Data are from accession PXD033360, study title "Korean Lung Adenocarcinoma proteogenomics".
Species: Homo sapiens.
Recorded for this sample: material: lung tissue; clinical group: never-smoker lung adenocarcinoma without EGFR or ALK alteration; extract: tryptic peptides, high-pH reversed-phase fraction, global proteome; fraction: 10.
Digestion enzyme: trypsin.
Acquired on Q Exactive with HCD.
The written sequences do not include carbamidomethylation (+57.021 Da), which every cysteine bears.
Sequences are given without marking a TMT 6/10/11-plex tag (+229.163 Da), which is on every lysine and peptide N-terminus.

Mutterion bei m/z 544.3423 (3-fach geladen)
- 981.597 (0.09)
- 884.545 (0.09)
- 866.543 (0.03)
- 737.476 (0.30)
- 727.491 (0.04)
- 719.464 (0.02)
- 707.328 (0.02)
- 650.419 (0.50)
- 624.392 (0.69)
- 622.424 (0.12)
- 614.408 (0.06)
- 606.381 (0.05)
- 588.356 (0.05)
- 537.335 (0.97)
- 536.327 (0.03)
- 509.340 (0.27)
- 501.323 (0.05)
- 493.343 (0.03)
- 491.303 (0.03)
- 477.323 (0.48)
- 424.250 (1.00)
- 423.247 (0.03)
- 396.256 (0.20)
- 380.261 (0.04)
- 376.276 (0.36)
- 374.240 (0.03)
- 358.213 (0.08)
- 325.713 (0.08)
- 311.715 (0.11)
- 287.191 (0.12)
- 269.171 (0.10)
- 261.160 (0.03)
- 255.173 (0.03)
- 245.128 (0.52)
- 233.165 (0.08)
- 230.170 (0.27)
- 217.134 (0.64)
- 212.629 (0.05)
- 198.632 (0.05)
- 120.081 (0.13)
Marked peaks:
imm F 120.081
b2²⁺ 212.629
int PF-CO 217.134
whole tag 230.170
int FI-CO 233.165
int PF 245.128
int FI 261.160
b3²⁺ 269.171
b1 287.191
b4²⁺ 325.713
int IPF 358.213
b5²⁺ 374.240
y1 376.276
a2 396.256
b2 424.250
y2 477.323
y6²⁺ 491.303
a3 509.340
b3 537.335
y3-H2O 606.381
a4 622.424
y3 624.392
b4 650.419
y4-H2O 719.464
y4 737.476
y5 884.545
y6 981.597
Best match: GHLIPFIFTK
Match confidence: almost certain, 99%
Runners-up: none
Mods: only the fixed ones
Formula: C75[13C]8H129N15[15N]2O16
Precursor mass error: +2.4 ppm
Backbone bonds with an ion: 9 of 9
Protein: Tryptophan--tRNA ligase, cytoplasmic (WARS1, P23381)
Residues: 172-181
Organism: Homo sapiens